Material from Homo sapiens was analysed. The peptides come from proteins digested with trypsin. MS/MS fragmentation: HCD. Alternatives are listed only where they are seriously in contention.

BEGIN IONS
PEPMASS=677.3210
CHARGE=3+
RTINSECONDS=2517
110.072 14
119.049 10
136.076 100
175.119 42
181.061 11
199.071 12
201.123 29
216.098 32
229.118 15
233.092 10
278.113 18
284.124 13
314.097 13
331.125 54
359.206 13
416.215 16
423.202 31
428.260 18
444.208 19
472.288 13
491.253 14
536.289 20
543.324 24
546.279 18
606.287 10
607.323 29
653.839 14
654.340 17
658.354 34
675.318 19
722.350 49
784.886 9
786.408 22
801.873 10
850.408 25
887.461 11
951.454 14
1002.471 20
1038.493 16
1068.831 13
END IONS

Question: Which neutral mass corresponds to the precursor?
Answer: Take the m/z, subtract 1.00728, multiply what remains by 3, and you get 2028.941 Da.

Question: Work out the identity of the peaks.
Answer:
175.119 y1
423.202 y3
536.289 y4
607.323 y5
722.350 y6
850.408 y7
951.454 y8
1038.493 y9
278.113 b2
606.287 b5
359.206 y3-CH4SO
472.288 y4-CH4SO
543.324 y5-CH4SO
658.354 y6-CH4SO
786.408 y7-CH4SO
887.461 y8-CH4SO
201.123 int. VE-CO
216.098 int. NT
229.118 int. VE
136.076 immonium Y

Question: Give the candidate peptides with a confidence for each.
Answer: YNNTLVESASTQDALTM[Oxidation]R
ID confidence: confident

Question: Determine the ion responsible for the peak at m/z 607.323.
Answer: Ion y5 is the peak at m/z 607.323: the last 5 residues (ALTMR), charge 1+.

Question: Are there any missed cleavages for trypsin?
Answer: Missed cleavages: none.

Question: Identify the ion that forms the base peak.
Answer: The peak at m/z 136.076 is immonium Y: the immonium ion of tyrosine.

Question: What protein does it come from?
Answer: Tumor necrosis factor receptor superfamily member 19 (TNFRSF19, Q9NS68), residues 378 to 395.